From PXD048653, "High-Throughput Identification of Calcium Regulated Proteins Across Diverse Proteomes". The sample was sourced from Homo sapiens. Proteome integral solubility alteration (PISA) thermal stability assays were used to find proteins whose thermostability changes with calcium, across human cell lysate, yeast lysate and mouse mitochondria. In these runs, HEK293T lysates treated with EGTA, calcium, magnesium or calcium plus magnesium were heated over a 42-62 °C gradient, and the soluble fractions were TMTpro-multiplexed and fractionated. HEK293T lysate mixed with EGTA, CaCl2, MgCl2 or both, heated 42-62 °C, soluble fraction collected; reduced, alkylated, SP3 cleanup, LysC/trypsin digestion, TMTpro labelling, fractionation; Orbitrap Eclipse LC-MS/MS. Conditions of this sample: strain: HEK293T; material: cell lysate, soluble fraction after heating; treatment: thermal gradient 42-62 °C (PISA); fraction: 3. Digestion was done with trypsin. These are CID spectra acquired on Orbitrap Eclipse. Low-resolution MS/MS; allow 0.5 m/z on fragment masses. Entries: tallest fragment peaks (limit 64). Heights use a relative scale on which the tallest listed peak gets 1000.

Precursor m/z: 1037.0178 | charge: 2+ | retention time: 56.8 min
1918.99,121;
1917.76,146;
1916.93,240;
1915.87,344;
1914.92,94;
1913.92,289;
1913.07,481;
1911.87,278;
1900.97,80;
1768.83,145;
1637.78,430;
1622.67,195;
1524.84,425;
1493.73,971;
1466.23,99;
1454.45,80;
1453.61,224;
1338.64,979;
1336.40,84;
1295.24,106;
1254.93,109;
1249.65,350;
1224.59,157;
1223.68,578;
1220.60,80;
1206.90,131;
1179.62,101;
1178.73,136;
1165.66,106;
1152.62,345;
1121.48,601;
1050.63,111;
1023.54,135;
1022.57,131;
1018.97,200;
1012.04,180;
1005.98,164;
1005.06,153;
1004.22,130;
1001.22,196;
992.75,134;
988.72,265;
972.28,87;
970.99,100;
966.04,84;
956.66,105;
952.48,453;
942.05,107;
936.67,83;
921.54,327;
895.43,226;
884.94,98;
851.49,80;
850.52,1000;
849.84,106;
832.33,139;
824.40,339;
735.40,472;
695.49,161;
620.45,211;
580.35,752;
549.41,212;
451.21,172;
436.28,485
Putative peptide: [TMTpro]-MLADDAEAGAEDEK[TMTpro]
Confidence: 99%
Close rivals: none in contention
Calculated mass: 2072.0229 Da; Mass error: -0.9 ppm; Explained intensity: 68%; Bonds covered: 13 of 13; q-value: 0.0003; Neutral mass: 2072.021 Da
Fragment ions: [(850.52, "b5"), (1338.64, "y10"), (1493.73, "b12"), (580.35, "y2"), (1121.48, "b8"), (1223.68, "y9"), (436.28, "b1"), (735.40, "b4"), (952.48, "y6"), (1637.78, "y13"), (1524.84, "y12"), (1249.65, "b10"), (1152.62, "y8"), (824.40, "y4"), (921.54, "b6"), (895.43, "y5"), (1453.61, "y11"), (549.41, "b2"), (620.45, "b3"), (1622.67, "b13"), (451.21, "y1"), (695.49, "y3"), (1224.59, "y9 isotope"), (832.33, "b5-H2O"), (1178.73, "b9"), (1023.54, "y7"), (1022.57, "a7"), (1050.63, "b7"), (1179.62, "b9 isotope"), (1454.45, "y11 isotope"), (851.49, "b5 isotope")]